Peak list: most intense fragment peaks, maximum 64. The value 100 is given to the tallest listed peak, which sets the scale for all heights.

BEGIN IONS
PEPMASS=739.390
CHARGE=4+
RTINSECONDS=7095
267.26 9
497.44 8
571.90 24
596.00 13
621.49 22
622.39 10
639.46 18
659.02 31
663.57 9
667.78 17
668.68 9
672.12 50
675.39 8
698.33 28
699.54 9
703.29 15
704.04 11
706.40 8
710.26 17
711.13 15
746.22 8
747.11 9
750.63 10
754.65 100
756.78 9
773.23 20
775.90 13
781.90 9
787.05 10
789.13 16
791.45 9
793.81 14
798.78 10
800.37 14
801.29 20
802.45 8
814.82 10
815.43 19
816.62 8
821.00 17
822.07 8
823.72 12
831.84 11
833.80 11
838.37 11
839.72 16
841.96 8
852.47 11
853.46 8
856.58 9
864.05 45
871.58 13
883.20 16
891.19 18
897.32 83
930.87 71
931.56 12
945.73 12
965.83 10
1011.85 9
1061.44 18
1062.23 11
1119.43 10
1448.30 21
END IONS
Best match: DC[Carbamidomethyl]NLLGKFELSGIPPAPRGVPQIEVTF
Reliability: 99%
Elemental formula: C134H212N34O39S; Calculated monoisotopic mass: 2953.5372 Da; Bond coverage: 10 of 26; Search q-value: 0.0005; Neutral mass: 2953.531 Da; Residues the ladder does not order: D1-K7, F8-L10, P15-G19, P21-E24, T26-F27
Peaks accounted for: {"267.26": "y2", "596.00": "b10++", "639.46": "b11++", "659.02": "b12-H2O++", "667.78": "b12++", "675.39": "b19+++", "746.22": "y14-NH3++", "754.65": "y14++", "773.23": "b14++", "801.29": "b7", "802.45": "b7 isotope", "839.72": "y16++", "864.05": "b24+++", "883.20": "y17++", "930.87": "b26+++ or y18-H2O++", "1061.44": "b20++"}

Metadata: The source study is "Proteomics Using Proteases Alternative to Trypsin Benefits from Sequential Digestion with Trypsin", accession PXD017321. Sample origin: Schizosaccharomyces pombe OY26. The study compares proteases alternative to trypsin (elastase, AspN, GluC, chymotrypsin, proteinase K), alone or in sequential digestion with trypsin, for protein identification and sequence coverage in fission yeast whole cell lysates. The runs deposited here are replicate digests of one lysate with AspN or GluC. Sample conditions: strain: oy26; material: whole cell lysate; extract: in-gel digest with AspN. The digestion used Asp-N. Instrument: LTQ Orbitrap Elite; fragmentation: CID. Expect fragment mass errors of up to 0.5 m/z.